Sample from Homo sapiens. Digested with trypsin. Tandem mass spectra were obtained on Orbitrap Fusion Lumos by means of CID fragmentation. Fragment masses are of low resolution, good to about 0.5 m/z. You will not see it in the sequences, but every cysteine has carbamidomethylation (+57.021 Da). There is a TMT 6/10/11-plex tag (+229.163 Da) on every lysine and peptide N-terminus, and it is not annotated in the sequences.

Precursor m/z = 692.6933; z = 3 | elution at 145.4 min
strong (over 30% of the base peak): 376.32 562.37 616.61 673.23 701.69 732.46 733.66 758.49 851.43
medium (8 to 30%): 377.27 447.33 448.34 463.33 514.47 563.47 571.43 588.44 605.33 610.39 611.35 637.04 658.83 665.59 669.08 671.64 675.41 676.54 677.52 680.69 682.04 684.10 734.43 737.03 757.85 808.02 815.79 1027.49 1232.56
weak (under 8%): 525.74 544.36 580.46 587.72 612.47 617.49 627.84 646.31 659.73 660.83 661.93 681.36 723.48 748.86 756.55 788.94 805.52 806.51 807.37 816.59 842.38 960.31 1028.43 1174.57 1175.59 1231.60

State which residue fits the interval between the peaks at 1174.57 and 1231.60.
A gap of 57.03 fits glycine (G), residue mass 57.02.

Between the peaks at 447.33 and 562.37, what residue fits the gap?
Difference 115.04, in line with aspartate (D) (residue mass 115.03).

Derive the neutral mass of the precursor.
(m/z − 1.00728) × 3 = 2075.058 Da.

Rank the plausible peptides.
1. CVM[Oxidation]NNYFGIGLDAK | 99%

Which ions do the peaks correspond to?
b9^2 at 673.23 | b8^2 at 616.61 | b10^2 at 701.69 | y1 at 376.32 | y3 at 562.37 | y5 at 732.46 | y2 at 447.33 | b6^2 at 514.47 | y4 at 675.41 | b12^2 at 815.79 | b11^2 at 757.85 | y1 iso1 at 377.27 | y4 iso1 at 676.54 | y2 iso1 at 448.34 | b6 at 1027.49 | y3-H2O at 544.36 | b6 iso1 at 1028.43 | b7 at 1174.57 | b7^2 at 587.72 | b8 at 1231.60 | b11-H2O^2 at 748.86

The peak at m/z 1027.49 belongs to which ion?
The annotation at m/z 1027.49 is b6, which stands for the first 6 residues (CVMNNY), charge 1+.

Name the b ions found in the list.
b6, b7, b8, b9, b10, b11 and b12.

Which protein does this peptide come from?
Diacylglycerol kinase eta (DGKH, Q86XP1), residues 769 to 782 (not unique: other genes encoding it, 2).